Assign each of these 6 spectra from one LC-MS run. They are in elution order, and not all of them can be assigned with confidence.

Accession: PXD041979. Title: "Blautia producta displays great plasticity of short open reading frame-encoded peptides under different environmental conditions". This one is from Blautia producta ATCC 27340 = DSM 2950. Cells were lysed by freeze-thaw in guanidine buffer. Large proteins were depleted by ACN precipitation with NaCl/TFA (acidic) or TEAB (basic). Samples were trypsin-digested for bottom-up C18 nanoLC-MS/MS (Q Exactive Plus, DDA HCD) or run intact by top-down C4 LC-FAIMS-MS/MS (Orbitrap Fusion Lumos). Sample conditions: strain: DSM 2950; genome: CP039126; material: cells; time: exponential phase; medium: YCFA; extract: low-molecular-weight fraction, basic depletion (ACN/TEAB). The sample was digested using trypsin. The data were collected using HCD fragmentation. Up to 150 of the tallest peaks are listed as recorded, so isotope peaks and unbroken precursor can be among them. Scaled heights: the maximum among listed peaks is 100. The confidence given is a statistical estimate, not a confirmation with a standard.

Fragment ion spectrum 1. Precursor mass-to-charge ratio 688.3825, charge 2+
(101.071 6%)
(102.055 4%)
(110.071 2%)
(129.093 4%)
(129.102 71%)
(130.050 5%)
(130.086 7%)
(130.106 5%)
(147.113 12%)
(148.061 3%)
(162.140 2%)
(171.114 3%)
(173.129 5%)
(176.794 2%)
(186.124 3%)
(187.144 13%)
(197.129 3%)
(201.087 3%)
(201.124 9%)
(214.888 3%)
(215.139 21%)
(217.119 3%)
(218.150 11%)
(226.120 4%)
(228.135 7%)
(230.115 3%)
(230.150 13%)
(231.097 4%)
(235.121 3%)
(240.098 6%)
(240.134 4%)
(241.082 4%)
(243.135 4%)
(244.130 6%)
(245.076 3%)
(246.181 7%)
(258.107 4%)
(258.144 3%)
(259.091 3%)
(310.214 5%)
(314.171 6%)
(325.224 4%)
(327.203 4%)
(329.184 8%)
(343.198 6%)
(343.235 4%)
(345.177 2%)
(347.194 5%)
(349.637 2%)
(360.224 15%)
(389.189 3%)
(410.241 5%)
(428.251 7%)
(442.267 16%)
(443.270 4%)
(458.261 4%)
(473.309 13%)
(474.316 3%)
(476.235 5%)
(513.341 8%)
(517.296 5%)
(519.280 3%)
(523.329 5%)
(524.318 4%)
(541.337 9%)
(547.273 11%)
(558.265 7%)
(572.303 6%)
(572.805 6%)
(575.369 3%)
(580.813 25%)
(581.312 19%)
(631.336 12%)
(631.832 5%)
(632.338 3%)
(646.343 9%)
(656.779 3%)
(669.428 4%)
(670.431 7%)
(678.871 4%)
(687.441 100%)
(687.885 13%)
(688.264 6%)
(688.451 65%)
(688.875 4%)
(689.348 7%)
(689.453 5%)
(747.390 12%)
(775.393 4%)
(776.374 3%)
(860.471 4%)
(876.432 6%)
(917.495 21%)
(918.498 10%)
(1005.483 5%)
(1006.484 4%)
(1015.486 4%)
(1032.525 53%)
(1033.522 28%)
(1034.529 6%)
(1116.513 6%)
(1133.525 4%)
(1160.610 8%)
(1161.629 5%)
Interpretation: LTKN(deam)GITVAEEAK selected as M+1
Posterior probability: 90%
PTMs: deamidation on N4
Formula: C59H103N15O22
Bonds covered: 12 of 12
Protein: Head decoration protein (GXM18_17885, A0ABX6JAP1)
Residues whose order the peaks leave open: none
Ion assignments: 147.11 (y1); 218.15 (y2); 347.19 (y3); 476.24 (y4); 547.27 (y5); 646.34 (y6); 747.39 (y7); 860.47 (y8); 917.50 (y9); 1032.53 (y10); 1160.61 (y11); 580.81 (y11(2+)); 631.34 (y12(2+)); 215.14 (b2); 343.24 (b3); 458.26 (b4); 129.10 (y1-18); 130.09 (y1-17); 201.12 (y2-17); 329.18 (y3-18); 1015.49 (y10-17); 572.30 (y11-17(2+)); 197.13 (b2-18); 325.22 (b3-18); 187.14 (a2); 678.87 (precursor-18(2+)); 171.11 (internal GI); 201.09 (internal AE); 230.15 (internal TK); 231.10 (internal EE-28); 241.08 (internal EE-18); 244.13 (internal KN(deam)); 259.09 (internal EE); 345.18 (internal TKN(deam)); 102.06 (immonium E); 130.11 (y1-18 M+1); 572.81 (y11-17(2+) M+1); 581.31 (y11(2+) M+1); 918.50 (y9 M+1); 1033.52 (y10 M+1); 1034.53 (y10 M+2)

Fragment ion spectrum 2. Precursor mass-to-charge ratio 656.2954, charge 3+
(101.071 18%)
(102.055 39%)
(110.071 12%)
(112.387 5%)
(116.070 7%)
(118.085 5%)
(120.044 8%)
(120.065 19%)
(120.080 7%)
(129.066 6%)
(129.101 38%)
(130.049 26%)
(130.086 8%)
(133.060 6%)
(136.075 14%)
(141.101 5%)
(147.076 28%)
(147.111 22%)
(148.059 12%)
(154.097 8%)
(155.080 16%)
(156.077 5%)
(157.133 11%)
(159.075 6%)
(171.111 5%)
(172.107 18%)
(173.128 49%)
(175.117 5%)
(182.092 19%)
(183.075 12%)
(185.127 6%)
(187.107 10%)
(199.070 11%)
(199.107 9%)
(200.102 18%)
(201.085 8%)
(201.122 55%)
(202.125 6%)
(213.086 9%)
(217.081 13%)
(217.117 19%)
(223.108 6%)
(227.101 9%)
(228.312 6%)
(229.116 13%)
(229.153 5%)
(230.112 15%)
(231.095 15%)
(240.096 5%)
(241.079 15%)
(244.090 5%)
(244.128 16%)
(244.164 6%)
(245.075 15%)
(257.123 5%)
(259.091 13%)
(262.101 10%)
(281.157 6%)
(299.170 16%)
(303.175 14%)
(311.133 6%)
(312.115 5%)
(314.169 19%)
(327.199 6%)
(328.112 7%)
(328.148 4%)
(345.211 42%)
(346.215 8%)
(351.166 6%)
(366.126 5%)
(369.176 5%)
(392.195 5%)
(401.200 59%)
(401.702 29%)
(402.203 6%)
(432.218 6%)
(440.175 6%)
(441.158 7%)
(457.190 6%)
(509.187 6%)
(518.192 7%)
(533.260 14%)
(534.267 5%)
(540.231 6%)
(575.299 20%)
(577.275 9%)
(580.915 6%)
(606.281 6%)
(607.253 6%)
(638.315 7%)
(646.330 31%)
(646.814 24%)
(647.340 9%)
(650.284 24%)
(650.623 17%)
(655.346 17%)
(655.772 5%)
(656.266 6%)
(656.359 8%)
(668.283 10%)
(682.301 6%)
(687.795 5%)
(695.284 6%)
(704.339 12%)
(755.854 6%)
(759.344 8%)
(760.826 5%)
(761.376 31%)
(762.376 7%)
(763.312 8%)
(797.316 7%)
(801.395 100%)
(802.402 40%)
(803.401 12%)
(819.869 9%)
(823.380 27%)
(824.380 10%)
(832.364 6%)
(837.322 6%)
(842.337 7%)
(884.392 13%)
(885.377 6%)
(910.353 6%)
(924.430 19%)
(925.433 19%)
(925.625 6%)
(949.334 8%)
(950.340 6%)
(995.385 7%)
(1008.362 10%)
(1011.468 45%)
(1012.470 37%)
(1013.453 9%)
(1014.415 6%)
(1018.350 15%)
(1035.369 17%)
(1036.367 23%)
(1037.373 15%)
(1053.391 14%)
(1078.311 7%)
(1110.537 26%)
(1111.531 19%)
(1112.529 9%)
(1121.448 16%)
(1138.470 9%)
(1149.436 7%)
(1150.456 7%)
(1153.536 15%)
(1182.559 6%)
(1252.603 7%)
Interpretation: QAEEVEEESIPETEPTK with a sodium ion in place of a proton (+21.982 Da) (unlocalised)
Posterior probability: 90%
Protein: Phage protein (GXM18_17895, A0ABX6JED9)
Ion assignments: 147.11 (y1); 345.21 (y3); 575.30 (y5); 704.34 (y6); 801.40 (y7); 401.20 (y7(2+)); 819.87 (y14(2+)); 884.39 (y15(2+)); 200.10 (b2); 837.32 (b7); 1053.39 (b9); 129.10 (y1-18); 130.09 (y1-17); 116.07 (y2-17(2+)); 327.20 (y3-18); 229.12 (y4-17(2+)); 392.20 (y7-18(2+)); 182.09 (b2-18); 183.08 (b2-17); 311.13 (b3-18); 312.12 (b3-17); 949.33 (b8-17); 1035.37 (b9-18); 1036.37 (b9-17); 1149.44 (b10-17); 101.07 (a1); 172.11 (a2); 650.28 (precursor-18(3+)); 328.15 (internal PET); 457.19 (internal PETE); 102.06 (immonium E); 346.22 (y3 M+1); 401.70 (y7(2+) M+1); 402.20 (y7(2+) M+2); 650.62 (precursor-18(3+) M+1); 802.40 (y7 M+1); 803.40 (y7 M+2); 950.34 (b8-17 M+1); 1037.37 (b9-17 M+1)

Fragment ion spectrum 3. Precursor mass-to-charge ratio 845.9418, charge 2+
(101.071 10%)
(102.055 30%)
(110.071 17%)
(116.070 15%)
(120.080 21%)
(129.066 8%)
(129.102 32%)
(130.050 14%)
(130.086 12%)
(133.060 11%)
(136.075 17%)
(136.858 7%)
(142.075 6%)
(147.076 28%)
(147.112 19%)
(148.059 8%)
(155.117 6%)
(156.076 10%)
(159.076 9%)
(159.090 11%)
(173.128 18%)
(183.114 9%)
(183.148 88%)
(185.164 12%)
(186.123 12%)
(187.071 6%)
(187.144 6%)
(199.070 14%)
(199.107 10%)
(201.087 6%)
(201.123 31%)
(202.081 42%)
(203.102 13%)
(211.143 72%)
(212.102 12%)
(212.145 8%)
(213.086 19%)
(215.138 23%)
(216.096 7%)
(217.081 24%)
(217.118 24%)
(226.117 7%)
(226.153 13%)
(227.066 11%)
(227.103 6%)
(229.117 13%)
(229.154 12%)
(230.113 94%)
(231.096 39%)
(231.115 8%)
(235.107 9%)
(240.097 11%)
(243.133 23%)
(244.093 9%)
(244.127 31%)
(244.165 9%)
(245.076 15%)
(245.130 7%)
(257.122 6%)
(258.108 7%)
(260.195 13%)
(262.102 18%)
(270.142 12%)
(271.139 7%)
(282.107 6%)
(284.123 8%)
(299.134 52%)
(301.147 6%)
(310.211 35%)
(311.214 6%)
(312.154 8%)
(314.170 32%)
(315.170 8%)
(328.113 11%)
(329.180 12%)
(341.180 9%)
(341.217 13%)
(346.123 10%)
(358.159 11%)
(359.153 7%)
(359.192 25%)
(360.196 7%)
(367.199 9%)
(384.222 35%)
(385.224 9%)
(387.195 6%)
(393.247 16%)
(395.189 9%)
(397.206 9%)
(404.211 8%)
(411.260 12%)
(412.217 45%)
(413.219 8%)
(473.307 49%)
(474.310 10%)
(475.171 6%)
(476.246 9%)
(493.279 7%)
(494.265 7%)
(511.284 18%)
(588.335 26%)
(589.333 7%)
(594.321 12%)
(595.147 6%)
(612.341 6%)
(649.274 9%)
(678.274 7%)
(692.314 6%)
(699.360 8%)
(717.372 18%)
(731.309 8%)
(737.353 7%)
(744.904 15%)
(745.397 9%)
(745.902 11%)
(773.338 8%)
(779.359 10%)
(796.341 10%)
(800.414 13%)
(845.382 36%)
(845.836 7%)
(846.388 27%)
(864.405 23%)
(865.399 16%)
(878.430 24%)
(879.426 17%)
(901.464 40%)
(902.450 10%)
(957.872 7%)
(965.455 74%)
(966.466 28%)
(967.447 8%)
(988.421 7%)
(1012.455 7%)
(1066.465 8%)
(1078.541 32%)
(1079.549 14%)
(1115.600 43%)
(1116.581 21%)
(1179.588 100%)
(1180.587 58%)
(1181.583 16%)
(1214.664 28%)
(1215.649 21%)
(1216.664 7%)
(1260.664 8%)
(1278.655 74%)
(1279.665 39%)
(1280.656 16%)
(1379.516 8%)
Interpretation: SNPIVTITM(ox)EDGGVIK selected as M+1
Posterior probability: 99%
PTMs: oxidation on M9
Formula: C72H124N18O26S
Bonds covered: 12 of 15
Protein: Peptidyl-prolyl cis-trans isomerase (ppiB, A0A4P6M684)
Residues whose order the peaks leave open: S1-N2, G12-V14
Ion assignments: 147.11 (y1); 260.20 (y2); 473.31 (y5); 588.34 (y6); 717.37 (y7); 864.41 (y8); 965.46 (y9); 1078.54 (y10); 1179.59 (y11); 1278.66 (y12); 744.90 (y14(2+)); 202.08 (b2); 299.13 (b3); 412.22 (b4); 511.28 (b5); 129.10 (y1-18); 130.09 (y1-17); 699.36 (y7-18); 800.41 (y8-64); 901.46 (y9-64); 1214.66 (y12-64); 282.11 (b3-17); 395.19 (b4-17); 493.28 (b5-18); 594.32 (b6-18); 271.14 (a3); 384.22 (a4); 310.21 (internal PIV); 411.26 (internal PIVT); 102.06 (immonium E); 311.21 (internal PIV M+1); 385.22 (a4 M+1); 413.22 (b4 M+1); 474.31 (y5 M+1); 589.33 (y6 M+1); 966.47 (y9 M+1); 1079.55 (y10 M+1); 1180.59 (y11 M+1); 1181.58 (y11 M+2); 1279.67 (y12 M+1)

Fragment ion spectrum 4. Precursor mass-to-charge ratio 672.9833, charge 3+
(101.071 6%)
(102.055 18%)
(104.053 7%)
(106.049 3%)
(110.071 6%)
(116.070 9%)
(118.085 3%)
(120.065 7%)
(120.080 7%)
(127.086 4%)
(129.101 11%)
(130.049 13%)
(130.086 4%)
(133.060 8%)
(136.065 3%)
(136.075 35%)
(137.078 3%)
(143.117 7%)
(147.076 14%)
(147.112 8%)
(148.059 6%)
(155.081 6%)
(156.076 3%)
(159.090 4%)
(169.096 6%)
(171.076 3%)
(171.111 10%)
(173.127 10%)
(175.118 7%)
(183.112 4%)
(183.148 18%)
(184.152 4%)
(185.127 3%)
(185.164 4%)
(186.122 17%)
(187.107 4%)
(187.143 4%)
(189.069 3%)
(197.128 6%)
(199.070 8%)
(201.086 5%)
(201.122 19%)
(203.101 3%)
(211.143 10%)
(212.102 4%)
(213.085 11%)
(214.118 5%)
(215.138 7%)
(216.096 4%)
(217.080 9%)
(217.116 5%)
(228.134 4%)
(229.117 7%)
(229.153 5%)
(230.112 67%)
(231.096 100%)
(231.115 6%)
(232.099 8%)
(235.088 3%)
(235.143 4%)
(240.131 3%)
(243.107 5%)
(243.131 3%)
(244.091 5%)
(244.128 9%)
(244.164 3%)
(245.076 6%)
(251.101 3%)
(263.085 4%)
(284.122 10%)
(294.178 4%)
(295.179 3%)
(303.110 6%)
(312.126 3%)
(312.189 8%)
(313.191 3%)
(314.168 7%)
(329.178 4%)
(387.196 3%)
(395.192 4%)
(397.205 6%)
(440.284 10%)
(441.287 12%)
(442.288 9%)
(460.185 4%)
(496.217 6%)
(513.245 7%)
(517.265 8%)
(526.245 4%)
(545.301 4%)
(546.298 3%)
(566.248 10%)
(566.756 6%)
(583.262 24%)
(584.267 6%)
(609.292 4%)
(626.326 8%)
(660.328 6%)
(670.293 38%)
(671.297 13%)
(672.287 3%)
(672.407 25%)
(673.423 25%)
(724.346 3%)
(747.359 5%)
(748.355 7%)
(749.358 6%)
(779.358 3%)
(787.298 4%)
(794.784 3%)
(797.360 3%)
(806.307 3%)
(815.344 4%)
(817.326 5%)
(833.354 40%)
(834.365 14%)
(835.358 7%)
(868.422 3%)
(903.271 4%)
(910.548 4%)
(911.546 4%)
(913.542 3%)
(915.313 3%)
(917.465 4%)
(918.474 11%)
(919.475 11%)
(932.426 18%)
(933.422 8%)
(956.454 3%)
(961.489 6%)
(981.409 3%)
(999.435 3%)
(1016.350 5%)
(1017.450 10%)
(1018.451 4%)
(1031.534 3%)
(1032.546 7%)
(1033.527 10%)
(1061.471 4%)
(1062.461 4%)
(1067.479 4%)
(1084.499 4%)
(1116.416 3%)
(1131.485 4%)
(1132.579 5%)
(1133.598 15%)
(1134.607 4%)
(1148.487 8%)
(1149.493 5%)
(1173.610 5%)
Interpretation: MGNPIINQSEVYSGMYGR selected as M+1
Posterior probability: 98%
PTMs: none
Formula: C86H134N24O28S2
Bonds covered: 12 of 17
Protein: DUF2815 family protein (GXM18_27330, A0ABX6JJ40)
Residues whose order the peaks leave open: M1-G2, P4-I5, N7-Q8, M15-G17
Ion assignments: 175.12 (y1); 526.25 (y4); 583.26 (y5); 670.29 (y6); 833.35 (y7); 932.43 (y8); 1061.47 (y9); 1148.49 (y10); 189.07 (b2); 303.11 (b3); 513.25 (b5); 626.33 (b6); 868.42 (b8); 1084.50 (b10); 815.34 (y7-18); 496.22 (b5-17); 1067.48 (b10-17); 101.07 (immonium Q); 102.06 (immonium E); 104.05 (immonium M); 136.08 (immonium Y); 137.08 (immonium Y M+1); 584.27 (y5 M+1); 671.30 (y6 M+1); 834.37 (y7 M+1); 933.42 (y8 M+1); 1149.49 (y10 M+1)

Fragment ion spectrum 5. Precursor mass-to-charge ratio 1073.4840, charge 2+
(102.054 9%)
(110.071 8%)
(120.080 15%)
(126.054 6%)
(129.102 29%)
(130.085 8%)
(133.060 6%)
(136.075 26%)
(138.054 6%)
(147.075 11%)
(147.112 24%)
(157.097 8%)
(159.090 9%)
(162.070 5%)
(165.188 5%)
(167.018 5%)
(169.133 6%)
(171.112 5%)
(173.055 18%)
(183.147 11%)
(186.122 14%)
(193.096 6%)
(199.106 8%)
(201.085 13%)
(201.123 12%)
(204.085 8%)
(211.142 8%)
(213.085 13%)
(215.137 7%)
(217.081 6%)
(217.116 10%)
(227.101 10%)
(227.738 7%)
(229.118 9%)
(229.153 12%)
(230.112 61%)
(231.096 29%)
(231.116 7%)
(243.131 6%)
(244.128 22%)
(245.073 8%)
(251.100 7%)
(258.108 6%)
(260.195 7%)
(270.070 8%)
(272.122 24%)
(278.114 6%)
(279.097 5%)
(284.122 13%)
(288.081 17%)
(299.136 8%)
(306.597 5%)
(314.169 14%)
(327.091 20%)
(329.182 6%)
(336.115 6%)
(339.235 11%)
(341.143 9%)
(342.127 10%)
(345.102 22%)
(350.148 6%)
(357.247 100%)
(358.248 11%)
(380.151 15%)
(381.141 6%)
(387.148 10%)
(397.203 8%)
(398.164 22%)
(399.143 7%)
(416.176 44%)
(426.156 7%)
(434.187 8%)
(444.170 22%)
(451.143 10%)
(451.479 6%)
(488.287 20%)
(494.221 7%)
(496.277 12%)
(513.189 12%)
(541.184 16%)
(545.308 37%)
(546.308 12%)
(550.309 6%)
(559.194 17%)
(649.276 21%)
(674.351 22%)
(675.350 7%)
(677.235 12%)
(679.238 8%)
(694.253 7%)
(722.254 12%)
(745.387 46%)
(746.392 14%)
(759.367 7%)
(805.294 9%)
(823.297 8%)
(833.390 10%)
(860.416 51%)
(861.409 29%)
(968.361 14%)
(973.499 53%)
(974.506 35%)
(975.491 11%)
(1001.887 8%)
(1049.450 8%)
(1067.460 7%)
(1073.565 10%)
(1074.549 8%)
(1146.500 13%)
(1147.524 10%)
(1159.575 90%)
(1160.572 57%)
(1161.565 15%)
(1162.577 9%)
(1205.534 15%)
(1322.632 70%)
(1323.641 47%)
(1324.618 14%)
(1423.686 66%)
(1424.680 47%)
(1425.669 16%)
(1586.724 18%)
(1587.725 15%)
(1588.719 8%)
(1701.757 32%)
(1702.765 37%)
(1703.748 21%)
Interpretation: GDDGVDYTYWLDAEGMPLK selected as M+1
Posterior probability: 99%
PTMs: none
Formula: C96H137N21O33S
Bonds covered: 17 of 18
Protein: L,D-transpeptidase family protein (GXM18_26150, A0ABX6JH24)
Residues whose order the peaks leave open: G1-D2
Ion assignments: 147.11 (y1); 260.20 (y2); 357.25 (y3); 488.29 (y4); 545.31 (y5); 674.35 (y6); 745.39 (y7); 860.42 (y8); 973.50 (y9); 1159.58 (y10); 1322.63 (y11); 1423.69 (y12); 1701.76 (y14); 173.06 (b2); 288.08 (b3); 345.10 (b4); 444.17 (b5); 559.19 (b6); 722.25 (b7); 823.30 (b8); 129.10 (y1-18); 130.09 (y1-17); 339.24 (y3-18); 270.07 (b3-18); 327.09 (b4-18); 426.16 (b5-18); 541.18 (b6-18); 805.29 (b8-18); 968.36 (b9-18); 416.18 (a5); 157.10 (internal GV); 183.15 (internal PL-28); 201.09 (internal AE); 201.12 (internal LD-28); 211.14 (internal PL); 229.12 (internal LD); 251.10 (internal DY-28); 258.11 (internal AEG); 272.12 (internal DGV); 279.10 (internal DY); 350.15 (internal YW); 387.15 (internal DDGV); 102.05 (immonium E); 136.08 (immonium Y); 159.09 (immonium W); 358.25 (y3 M+1); 546.31 (y5 M+1); 675.35 (y6 M+1); 746.39 (y7 M+1); 974.51 (y9 M+1); 1160.57 (y10 M+1); 1161.57 (y10 M+2); 1162.58 (y10 M+3); 1323.64 (y11 M+1); 1424.68 (y12 M+1); 1702.77 (y14 M+1)

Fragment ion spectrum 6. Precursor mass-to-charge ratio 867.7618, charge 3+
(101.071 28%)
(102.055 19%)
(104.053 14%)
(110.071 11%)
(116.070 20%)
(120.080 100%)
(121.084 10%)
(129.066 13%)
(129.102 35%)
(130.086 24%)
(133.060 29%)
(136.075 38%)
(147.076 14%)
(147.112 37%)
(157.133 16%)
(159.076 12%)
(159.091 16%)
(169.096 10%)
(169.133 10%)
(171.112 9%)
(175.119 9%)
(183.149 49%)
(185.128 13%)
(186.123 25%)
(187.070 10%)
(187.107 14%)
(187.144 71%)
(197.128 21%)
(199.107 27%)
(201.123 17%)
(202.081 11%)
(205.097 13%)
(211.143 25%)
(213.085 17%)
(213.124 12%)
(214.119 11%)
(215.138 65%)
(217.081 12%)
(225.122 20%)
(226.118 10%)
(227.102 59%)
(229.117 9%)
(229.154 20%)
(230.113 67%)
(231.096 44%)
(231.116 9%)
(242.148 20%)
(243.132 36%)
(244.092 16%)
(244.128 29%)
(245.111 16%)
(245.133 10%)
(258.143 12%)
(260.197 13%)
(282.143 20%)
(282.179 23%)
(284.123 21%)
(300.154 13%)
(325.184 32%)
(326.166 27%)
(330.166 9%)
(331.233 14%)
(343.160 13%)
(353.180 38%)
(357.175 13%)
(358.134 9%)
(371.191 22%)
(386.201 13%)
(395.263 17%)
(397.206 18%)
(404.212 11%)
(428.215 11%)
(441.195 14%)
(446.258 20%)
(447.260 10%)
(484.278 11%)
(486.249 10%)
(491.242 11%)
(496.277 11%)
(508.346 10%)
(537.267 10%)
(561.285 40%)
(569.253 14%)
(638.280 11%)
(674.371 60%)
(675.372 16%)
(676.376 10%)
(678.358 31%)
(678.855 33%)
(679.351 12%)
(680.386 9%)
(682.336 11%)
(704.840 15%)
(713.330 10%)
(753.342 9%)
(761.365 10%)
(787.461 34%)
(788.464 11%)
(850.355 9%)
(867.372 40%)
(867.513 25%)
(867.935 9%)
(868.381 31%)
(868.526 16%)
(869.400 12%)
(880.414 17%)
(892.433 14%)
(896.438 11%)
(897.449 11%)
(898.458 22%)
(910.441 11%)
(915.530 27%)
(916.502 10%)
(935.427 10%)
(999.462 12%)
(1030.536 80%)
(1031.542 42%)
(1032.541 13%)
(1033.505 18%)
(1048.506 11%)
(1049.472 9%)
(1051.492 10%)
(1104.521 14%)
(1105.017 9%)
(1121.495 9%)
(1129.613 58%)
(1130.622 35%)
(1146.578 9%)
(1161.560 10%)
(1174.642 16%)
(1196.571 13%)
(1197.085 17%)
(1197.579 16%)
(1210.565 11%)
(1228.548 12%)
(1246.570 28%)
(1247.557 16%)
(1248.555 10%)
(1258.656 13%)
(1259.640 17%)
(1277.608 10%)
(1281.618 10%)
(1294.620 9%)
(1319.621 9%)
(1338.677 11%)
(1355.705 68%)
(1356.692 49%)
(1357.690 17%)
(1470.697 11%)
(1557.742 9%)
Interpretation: EIGALGN(deam)GQGFSNPEVDQLLDDALK
Posterior probability: 70%
Alternative assignments: EIGALGNGQGFSN(deam)PEVDQLLDDALK (15%)
Protein: ABC transporter substrate-binding protein (GXM18_16025, A0ABX6J9S9)
Ion assignments (first sequence): 147.11 (y1); 260.20 (y2); 331.23 (y3); 446.26 (y4); 561.29 (y5); 674.37 (y6); 787.46 (y7); 915.53 (y8); 1030.54 (y9); 1129.61 (y10); 1258.66 (y11); 1355.71 (y12); 678.36 (y12(2+)); 243.13 (b2); 300.15 (b3); 371.19 (b4); 484.28 (b5); 1246.57 (b13); 129.10 (y1-18); 130.09 (y1-17); 1338.68 (y12-17); 225.12 (b2-18); 282.14 (b3-18); 353.18 (b4-18); 880.41 (b10-18); 1228.55 (b13-18); 102.06 (a1); 215.14 (a2); 242.15 (internal IGA); 343.16 (internal VDQ); 357.18 (internal DQL); 358.13 (internal GN(deam)GQ); 441.20 (internal PEVD); 569.25 (internal PEVDQ); 682.34 (internal PEVDQL); 101.07 (immonium Q); 120.08 (immonium F); 121.08 (immonium F M+1); 447.26 (y4 M+1); 675.37 (y6 M+1); 676.38 (y6 M+2); 678.86 (y12(2+) M+1); 679.35 (y12(2+) M+2); 788.46 (y7 M+1); 1031.54 (y9 M+1); 1032.54 (y9 M+2); 1130.62 (y10 M+1)